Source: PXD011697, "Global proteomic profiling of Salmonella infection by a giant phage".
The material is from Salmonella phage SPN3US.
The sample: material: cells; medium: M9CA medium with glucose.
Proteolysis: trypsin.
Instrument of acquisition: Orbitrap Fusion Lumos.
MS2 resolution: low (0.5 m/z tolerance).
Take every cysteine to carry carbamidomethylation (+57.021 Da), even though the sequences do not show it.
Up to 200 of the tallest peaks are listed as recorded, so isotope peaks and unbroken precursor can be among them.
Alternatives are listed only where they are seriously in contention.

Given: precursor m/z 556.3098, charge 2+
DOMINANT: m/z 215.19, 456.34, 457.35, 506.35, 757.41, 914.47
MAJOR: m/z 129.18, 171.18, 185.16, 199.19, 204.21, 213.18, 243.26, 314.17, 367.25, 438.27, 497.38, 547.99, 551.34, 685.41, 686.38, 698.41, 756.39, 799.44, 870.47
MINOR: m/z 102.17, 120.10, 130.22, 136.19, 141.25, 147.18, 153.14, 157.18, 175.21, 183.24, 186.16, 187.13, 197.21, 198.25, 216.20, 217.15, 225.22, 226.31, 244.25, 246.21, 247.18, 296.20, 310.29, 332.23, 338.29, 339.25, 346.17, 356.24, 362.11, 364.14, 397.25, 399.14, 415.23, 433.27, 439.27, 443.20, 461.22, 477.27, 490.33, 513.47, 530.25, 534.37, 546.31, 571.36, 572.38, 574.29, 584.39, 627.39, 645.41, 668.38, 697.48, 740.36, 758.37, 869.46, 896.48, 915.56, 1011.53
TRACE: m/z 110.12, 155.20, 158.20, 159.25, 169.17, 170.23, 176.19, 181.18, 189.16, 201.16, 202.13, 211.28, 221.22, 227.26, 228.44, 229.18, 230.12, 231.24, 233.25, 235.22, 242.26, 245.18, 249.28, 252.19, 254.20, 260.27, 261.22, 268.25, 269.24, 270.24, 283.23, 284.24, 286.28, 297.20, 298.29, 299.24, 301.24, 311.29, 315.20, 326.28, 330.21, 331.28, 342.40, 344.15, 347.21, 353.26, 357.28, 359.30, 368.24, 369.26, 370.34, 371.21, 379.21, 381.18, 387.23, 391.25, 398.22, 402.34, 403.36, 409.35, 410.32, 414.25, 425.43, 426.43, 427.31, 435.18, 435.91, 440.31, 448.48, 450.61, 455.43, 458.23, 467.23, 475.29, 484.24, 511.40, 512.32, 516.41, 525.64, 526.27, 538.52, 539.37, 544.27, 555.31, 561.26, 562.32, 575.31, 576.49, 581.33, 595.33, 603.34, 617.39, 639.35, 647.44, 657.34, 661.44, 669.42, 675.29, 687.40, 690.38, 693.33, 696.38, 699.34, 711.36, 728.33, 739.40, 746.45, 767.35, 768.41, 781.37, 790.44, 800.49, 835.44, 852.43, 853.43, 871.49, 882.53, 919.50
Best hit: ELLANDPIAR [high, 99%]
Chemical formula: C48H82N14O16
Monoisotopic mass: 1110.6033 Da
Explained intensity: 20%
Bond coverage: 8 of 9
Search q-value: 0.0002
Precursor neutral mass: 1110.605 Da
What each peak is: [(456.34, "y4"), (215.19, "a2"), (243.26, "b2"), (438.27, "y4-H2O"), (756.39, "y7"), (685.41, "y6"), (338.29, "b3-H2O"), (869.46, "y8"), (175.21, "y1"), (571.36, "y5"), (225.22, "b2-H2O"), (157.18, "y1-H2O"), (439.27, "y4-H2O iso1"), (246.21, "y2"), (356.24, "b3"), (427.31, "b4"), (359.30, "y3")]